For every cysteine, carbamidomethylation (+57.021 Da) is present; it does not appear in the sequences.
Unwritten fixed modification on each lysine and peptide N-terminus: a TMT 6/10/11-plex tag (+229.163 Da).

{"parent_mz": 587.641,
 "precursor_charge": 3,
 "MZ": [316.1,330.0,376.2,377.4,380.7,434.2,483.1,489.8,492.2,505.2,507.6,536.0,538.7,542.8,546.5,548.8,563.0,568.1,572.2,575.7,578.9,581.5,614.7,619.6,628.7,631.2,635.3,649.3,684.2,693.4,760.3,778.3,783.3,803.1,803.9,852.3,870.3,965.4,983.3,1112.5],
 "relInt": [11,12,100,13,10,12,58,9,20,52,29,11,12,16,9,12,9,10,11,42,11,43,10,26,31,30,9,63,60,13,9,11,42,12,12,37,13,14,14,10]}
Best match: SS[Phospho]SVLSLEGSEK (0.45); else SSS[Phospho]VLSLEGSEK (0.40); else S[Phospho]SSVLSLEGSEK (0.10)
Same sequence; the site is what is uncertain.
Organism: Homo sapiens | Measured neutral mass: 1759.901 Da
Interpreted peaks (top candidate): y1 376.2, b7-H2O++ 483.1, y7++ 489.8, b7++ 492.2, y2 505.2, b8-H3PO4++ 507.6, y8++ 546.5, b4-H3PO4 572.2, precursor-H2O+++ 581.5, b10++ 628.7, y4 649.3, b11-H2O++ 684.2, b11++ 693.4, y5-H2O 760.3, y5 778.3, b5 783.3, b6-H2O 852.3, b6 870.3, b7-H2O 965.4, b7 983.3, b8 1112.5

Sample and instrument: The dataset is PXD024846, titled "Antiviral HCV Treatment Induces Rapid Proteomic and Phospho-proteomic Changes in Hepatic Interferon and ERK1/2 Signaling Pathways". Sample: Homo sapiens. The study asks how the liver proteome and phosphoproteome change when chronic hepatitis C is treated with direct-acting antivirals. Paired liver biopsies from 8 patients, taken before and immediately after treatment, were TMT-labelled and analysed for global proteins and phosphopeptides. Sample details: material: liver biopsy; clinical group: chronic hepatitis C virus infection; treatment: before and after direct-acting antiviral therapy mixed in TMT plex. Source instrument: Orbitrap Fusion. Fragment m/z values are accurate only to about 0.5.